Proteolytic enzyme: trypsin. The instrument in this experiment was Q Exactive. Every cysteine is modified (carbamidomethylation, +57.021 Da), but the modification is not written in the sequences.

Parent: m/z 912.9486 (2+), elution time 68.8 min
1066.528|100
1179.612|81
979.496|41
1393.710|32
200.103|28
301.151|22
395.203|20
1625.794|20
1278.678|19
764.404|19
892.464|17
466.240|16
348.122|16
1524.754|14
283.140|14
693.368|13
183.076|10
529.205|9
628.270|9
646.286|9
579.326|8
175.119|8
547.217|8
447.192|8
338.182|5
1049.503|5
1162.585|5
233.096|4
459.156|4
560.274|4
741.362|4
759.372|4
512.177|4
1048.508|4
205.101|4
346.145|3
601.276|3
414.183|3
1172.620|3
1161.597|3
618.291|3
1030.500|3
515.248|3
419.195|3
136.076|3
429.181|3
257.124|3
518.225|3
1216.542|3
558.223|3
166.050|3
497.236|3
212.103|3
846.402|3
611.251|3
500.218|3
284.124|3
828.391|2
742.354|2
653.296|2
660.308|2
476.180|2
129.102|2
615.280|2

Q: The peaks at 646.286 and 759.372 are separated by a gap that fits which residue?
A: It works out to 113.086, which fits leucine or isoleucine (L/I) (residue mass 113.084).

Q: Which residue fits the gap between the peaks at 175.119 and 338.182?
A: Taking the difference yields 163.063, in agreement with tyrosine (Y), residue mass 163.063.

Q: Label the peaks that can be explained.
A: {"136.076": "imm. Y", "175.119": "y1", "183.076": "b2-NH3", "200.103": "b2", "205.101": "internal TM-CO", "233.096": "internal TM", "283.140": "b3-H2O", "284.124": "b3-NH3", "301.151": "b3", "338.182": "y2", "346.145": "internal MDV", "348.122": "internal TMD", "395.203": "y3", "414.183": "b4-H2O", "447.192": "internal TMDV", "466.240": "y4", "476.180": "internal QTMD", "529.205": "b5-H2O", "547.217": "b5", "579.326": "y5", "618.291": "a6", "628.270": "b6-H2O", "646.286": "b6", "693.368": "y6", "741.362": "b7-H2O", "759.372": "b7", "764.404": "y7", "828.391": "b8-H2O", "846.402": "b8", "892.464": "y8", "979.496": "y9", "1048.508": "y10-H2O", "1049.503": "y10-NH3", "1066.528": "y10", "1161.597": "y11-H2O", "1162.585": "y11-NH3", "1179.612": "y11", "1278.678": "y12", "1393.710": "y13", "1524.754": "y14", "1625.794": "y15"}

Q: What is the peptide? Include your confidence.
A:
1) AQTMDVLSSQANLAGYR (99%)

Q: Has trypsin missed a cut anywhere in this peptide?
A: Missed sites: 0.

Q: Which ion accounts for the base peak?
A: You are looking at y10 at m/z 1066.528, which corresponds to the last 10 residues (SSQANLAGYR), charge 1+.